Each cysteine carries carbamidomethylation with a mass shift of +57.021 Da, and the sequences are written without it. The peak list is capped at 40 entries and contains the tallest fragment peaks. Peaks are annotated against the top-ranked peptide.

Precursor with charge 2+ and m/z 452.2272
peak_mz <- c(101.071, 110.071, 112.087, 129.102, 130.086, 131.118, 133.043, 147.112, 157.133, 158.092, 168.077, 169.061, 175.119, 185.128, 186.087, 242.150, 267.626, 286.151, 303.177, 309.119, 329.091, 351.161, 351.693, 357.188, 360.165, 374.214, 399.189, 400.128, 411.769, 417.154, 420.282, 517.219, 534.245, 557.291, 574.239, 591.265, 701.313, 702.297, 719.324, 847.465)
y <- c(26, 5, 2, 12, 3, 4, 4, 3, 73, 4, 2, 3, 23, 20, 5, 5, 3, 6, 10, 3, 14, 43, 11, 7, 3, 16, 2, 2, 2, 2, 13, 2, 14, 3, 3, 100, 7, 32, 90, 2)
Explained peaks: 175.119 y1+ +R, 303.177 y2+ +Q, 374.214 y3+ +A, 534.245 y4+ +C, 267.626 y4++, 591.265 y5+ +G, 719.324 y6+ +Q, 360.165 y6++, 185.128 b2+ +AL, 158.092 y1-NH3+, 286.151 y2-NH3+, 357.188 y3-NH3+, 517.219 y4-NH3+, 574.239 y5-NH3+, 702.297 y6-NH3+, 157.133 a2+, 186.087 int. QG, 242.150 int. LQ, 417.154 int. QGCA, 101.071 immonium Q, 112.087 immonium R-NH3, 133.043 immonium C(cam)
Peptide candidates:
- ALQGCAQR - 0.99
Modifications: only the fixed ones | Formula: C35H62N14O12S | Theoretical neutral mass: 902.4392 Da | Precursor mass error: +0.7 ppm | Intensity explained: 77% | Backbone bonds with an ion: 6 of 7 | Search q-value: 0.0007 | Taxon: Homo sapiens

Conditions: This one is from Homo sapiens. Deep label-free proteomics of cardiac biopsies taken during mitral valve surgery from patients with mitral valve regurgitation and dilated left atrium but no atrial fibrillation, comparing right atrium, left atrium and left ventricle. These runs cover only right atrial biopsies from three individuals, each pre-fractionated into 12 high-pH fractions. Recorded for this sample: material: right atrium biopsy; clinical group: mitral valve regurgitation; fraction: 1. The protease here was trypsin. Instrument used: Q Exactive. Fragmentation used: HCD.